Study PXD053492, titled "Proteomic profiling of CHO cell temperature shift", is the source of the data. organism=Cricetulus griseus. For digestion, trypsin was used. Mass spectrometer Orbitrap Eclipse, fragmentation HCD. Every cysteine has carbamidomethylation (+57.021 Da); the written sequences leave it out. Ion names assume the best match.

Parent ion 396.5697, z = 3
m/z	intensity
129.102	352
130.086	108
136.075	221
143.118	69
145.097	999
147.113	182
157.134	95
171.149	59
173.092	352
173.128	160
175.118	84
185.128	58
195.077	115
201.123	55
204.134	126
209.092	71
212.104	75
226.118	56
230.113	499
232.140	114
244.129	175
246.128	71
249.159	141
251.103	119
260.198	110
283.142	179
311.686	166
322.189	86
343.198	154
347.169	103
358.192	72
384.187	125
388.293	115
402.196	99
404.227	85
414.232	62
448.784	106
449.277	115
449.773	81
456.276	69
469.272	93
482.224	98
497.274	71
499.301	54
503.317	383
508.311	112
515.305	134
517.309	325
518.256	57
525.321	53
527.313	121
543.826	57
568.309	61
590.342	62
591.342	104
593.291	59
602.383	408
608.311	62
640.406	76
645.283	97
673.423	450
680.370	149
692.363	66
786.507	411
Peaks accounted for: 129.102 = y1-H2O | 130.086 = y1-NH3 | 145.097 = a2 | 147.113 = y1 | 157.134 = internal LA-CO | 173.092 = b2 | 185.128 = internal LA | 212.104 = internal TQ-H2O | 230.113 = internal TQ | 244.129 = internal DK | 260.198 = y2 | 343.198 = internal TQL | 384.187 = b4-H2O | 388.293 = y3 | 402.196 = b4 | 414.232 = internal ATQL | 448.784 = y8-H2O^2+ | 449.277 = y8-NH3^2+ | 497.274 = b5-H2O | 499.301 = y9-H2O^2+ | 503.317 = y4 | 508.311 = y9^2+ | 543.826 = y10^2+ | 568.309 = b6-H2O | 602.383 = y5 | 673.423 = y6 | 786.507 = y7
Best hit: TATQLAVDKIK [99%]
Modified residues: none | Calculated mass: 1186.6921 Da | Intensity explained: 60% | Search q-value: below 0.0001 | Observed mass: 1186.687 Da